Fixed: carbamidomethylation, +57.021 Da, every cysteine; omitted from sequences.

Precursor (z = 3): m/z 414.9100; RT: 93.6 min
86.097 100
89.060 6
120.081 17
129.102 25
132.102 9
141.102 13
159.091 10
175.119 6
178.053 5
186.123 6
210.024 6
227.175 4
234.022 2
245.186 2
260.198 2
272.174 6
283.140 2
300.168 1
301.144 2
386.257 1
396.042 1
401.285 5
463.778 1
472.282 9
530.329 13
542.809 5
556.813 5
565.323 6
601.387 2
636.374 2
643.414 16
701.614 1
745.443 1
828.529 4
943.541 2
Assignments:
  175.119 y1 +R
  401.285 y3 +IL
  530.329 y4 +E
  643.414 y5 +I
  386.257 y6++ +K
  828.529 y7 +G
  472.282 y8++ +D
  565.323 y9++ +W
  300.168 b2 +IW
  556.813 y9-NH3++
  272.174 a2
  186.123 GK internal
  227.175 IL internal
  86.097 Imm-L/I
  159.091 Imm-W
Peptide matches:
1. IWDGKIEILR (confidence 0.99)
Mods: none | Formula: C58H95N15O15 | Theoretical neutral mass: 1241.7132 Da | Precursor mass error: -4.0 ppm | Bond coverage: 8 of 9 | Neutral mass: 1241.708 Da | Residues the ladder does not order: none

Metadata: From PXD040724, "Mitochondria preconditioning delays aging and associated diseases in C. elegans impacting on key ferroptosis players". The sample analysed here came from Caenorhabditis elegans. Sample conditions: material: whole worms; extract: tryptic digest of worm lysate. The digesting enzyme was trypsin. What were the spectra measured on? Q Exactive.